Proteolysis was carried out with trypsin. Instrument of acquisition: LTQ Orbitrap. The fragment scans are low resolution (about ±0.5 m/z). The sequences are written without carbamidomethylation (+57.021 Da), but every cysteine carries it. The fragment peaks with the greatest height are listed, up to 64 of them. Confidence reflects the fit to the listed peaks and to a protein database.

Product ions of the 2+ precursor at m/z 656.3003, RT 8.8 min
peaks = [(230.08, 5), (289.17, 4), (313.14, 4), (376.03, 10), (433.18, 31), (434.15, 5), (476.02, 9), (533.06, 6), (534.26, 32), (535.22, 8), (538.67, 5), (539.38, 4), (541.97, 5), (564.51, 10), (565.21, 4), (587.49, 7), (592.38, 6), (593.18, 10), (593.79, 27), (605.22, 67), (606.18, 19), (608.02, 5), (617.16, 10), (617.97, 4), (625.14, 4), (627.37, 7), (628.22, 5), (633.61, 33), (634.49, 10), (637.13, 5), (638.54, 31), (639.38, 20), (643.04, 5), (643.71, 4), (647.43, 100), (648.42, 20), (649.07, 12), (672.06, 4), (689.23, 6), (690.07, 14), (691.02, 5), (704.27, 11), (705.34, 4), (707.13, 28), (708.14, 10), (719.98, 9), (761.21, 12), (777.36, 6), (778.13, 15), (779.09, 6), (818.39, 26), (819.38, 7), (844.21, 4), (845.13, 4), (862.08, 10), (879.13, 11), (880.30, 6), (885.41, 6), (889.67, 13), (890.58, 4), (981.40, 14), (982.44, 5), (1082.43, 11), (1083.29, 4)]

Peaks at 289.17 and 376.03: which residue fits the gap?
The peaks are 86.86 apart, matching serine (S) with residue mass 87.03.

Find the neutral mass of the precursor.
Taking the proton mass 1.00728 off the m/z and then multiplying by 2 gives 1310.586 Da.

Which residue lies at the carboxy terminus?
It is arginine (R).

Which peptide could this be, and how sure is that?
  NDTYNVATGSNR (confidence 99%)

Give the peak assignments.
647.43: precursor-H2O^2+
605.22: y6
534.26: y5
433.18: y4
707.13: b6
818.39: y8
606.18: y6 isotope
778.13: b7
981.40: y9
690.07: b6-NH3
761.21: b7-NH3
704.27: y7
879.13: b8
1082.43: y10
708.14: b6 isotope
376.03: y3
476.02: b4-H2O
535.22: y5 isotope
819.38: y8 isotope
779.09: b7 isotope
689.23: b6-H2O
880.30: b8 isotope
608.02: b5
434.15: y4 isotope
982.44: y9 isotope
230.08: b2
691.02: b6-NH3 isotope
705.34: y7 isotope
289.17: y2
313.14: b3-H2O
1083.29: y10 isotope

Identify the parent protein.
TonB-dependent receptor BfrD (bfrD, A0ABM9IQM6, Ralstonia pickettii), residues 404 to 415 (shared; other genes: 2).